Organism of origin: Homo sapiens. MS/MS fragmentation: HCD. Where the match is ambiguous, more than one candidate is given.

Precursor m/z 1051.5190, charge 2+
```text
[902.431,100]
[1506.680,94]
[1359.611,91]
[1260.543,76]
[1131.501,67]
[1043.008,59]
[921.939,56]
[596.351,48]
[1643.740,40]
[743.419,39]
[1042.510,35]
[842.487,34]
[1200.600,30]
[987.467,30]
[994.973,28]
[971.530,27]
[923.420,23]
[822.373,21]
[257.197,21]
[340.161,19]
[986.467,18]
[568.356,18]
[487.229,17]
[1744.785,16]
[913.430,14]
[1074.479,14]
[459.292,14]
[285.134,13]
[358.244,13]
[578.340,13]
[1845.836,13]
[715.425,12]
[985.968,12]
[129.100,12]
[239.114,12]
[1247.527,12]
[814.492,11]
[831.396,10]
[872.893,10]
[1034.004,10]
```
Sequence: KKTTHFVEGGDAGNREDQI (confidence 99%)
Chemical formula: C88H140N28O32; Explained intensity: 95%; Cleavages seen: 13 of 18; Protein match: Large ribosomal subunit protein uL30 (RPL7, P18124); Taxon: Homo sapiens; Order not shown by the fragments: G10-D11, G13-D17
Peaks accounted for: {"TH internal": 239.114, "b2": 257.197, "HF internal": 285.134, "TTH internal": 340.161, "b3": 358.244, "b4": 459.292, "TTHF internal": 487.229, "a5": 568.356, "b5-18": 578.340, "b5": 596.351, "a6": 715.425, "b6": 743.419, "a7": 814.492, "y15^2": 822.373, "y7": 831.396, "b7": 842.487, "y16^2": 872.893, "y8": 902.431, "b17-17^2": 913.430, "b17^2": 921.939, "y17^2": 923.420, "b8": 971.530, "b18^2": 985.968, "b18^2 iso1": 986.467, "y18^2": 987.467, "p-18^2": 1042.510, "p-17^2": 1043.008, "y10": 1074.479, "y11": 1131.501, "b11": 1200.600, "y12": 1260.543, "y13": 1359.611, "y14": 1506.680, "y15": 1643.740, "y16": 1744.785, "y17": 1845.836}